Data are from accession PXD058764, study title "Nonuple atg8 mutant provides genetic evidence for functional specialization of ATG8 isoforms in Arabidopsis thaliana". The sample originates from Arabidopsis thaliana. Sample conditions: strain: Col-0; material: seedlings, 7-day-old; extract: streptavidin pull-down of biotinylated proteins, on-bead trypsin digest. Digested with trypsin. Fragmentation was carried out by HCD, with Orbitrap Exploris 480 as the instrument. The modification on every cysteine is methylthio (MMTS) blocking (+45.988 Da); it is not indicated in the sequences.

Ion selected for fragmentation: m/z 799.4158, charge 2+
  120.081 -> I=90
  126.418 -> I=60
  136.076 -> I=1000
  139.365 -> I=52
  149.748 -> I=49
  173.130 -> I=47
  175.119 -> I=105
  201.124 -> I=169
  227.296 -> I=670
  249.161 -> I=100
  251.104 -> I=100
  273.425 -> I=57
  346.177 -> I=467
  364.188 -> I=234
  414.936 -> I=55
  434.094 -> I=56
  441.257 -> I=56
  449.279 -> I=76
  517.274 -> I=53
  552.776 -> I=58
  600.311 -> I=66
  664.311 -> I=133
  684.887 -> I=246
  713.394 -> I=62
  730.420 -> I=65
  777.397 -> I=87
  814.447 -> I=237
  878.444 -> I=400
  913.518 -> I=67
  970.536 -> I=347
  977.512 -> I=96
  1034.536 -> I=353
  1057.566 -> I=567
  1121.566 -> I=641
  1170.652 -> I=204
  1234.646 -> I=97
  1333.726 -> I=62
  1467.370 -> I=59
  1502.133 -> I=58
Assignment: LSYLSGVTIM(ox)EAAAR - 99%
Formula: C69H116N18O23S
Bond coverage: 10 of 14
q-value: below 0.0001
Precursor neutral mass: 1596.817 Da
Assigned peaks:
  120.081 -> I=90 = ?
  126.418 -> I=60 = ?
  136.076 -> I=1000 = imm(Y)
  139.365 -> I=52 = ?
  149.748 -> I=49 = ?
  173.130 -> I=47 = a2
  175.119 -> I=105 = y1
  201.124 -> I=169 = b2
  227.296 -> I=670 = ?
  249.161 -> I=100 = ?
  251.104 -> I=100 = int. SY
  273.425 -> I=57 = ?
  346.177 -> I=467 = b3-H2O
  364.188 -> I=234 = b3
  414.936 -> I=55 = ?
  434.094 -> I=56 = ?
  441.257 -> I=56 = ?
  449.279 -> I=76 = ?
  517.274 -> I=53 = y5
  552.776 -> I=58 = y11-NH3^2+
  600.311 -> I=66 = y6-CH4SO
  664.311 -> I=133 = y6
  684.887 -> I=246 = ?
  713.394 -> I=62 = y7-CH4SO
  730.420 -> I=65 = ?
  777.397 -> I=87 = y7
  814.447 -> I=237 = y8-CH4SO
  878.444 -> I=400 = y8
  913.518 -> I=67 = y9-CH4SO
  970.536 -> I=347 = y10-CH4SO
  977.512 -> I=96 = y9
  1034.536 -> I=353 = y10
  1057.566 -> I=567 = y11-CH4SO
  1121.566 -> I=641 = y11
  1170.652 -> I=204 = y12-CH4SO
  1234.646 -> I=97 = y12
  1333.726 -> I=62 = ?
  1467.370 -> I=59 = ?
  1502.133 -> I=58 = ?